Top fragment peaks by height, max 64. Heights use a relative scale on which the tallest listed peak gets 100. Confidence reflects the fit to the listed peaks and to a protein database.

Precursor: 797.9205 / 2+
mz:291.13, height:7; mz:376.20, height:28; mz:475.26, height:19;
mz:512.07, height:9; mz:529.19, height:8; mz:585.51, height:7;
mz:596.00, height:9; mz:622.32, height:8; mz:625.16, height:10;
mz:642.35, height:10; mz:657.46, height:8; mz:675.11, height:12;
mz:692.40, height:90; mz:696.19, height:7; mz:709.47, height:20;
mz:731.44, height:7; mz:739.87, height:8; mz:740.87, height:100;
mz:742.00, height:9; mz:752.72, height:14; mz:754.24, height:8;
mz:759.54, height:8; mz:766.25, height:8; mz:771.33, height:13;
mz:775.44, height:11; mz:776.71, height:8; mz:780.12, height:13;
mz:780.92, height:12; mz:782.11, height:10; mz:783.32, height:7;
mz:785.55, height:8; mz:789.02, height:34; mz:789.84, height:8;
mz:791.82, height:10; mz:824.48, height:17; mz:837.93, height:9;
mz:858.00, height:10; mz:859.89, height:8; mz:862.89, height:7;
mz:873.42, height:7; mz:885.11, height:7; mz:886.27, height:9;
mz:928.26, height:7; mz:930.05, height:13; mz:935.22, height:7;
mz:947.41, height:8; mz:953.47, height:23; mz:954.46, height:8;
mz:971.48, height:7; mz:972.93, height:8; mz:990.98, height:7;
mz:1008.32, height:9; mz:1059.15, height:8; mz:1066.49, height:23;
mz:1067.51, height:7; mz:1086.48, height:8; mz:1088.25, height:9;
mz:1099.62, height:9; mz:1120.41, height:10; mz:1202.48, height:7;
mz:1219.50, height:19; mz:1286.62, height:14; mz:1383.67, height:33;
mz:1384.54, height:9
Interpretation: NPPGYLEDSFVK[+229.1629]
ID confidence: secure
Chemical formula: C71[13C]4H112N15[15N]O22; Mass error: +1.4 ppm; Backbone bonds with an ion: 10 of 11; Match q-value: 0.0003; Source protein: Nuclear factor 1 B-type (NFIB, O00712); Protein positions: 203-214; Protein's organism: Homo sapiens; Precursor neutral mass: 1593.826 Da; Residues the ladder does not order: G4-Y5
Peak assignments:
- b3-H2O, 291.13
- y1, 376.20
- y2, 475.26
- b5-NH3, 512.07
- b5, 529.19
- y3, 622.32
- b6-NH3, 625.16
- b6, 642.35
- y10²⁺ or y4-NH3, 692.40
- y4, 709.47
- y11²⁺, 740.87
- b7-NH3, 754.24
- b7, 771.33
- precursor-H2O²⁺, 789.02
- y5, 824.48
- b8, 886.27
- y6, 953.47
- y6 M+1, 954.46
- y7, 1066.49
- y7 M+1, 1067.51
- b10, 1120.41
- b11-NH3, 1202.48
- b11, 1219.50
- y9, 1286.62
- y10, 1383.67
- y10 M+1, 1384.54

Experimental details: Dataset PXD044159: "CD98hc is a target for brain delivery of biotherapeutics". The biological material was derived from Homo sapiens. Digestion of the proteins employed trypsin. Instrument: Orbitrap Fusion; fragmentation: CID. Fragment m/z values are accurate only to about 0.5.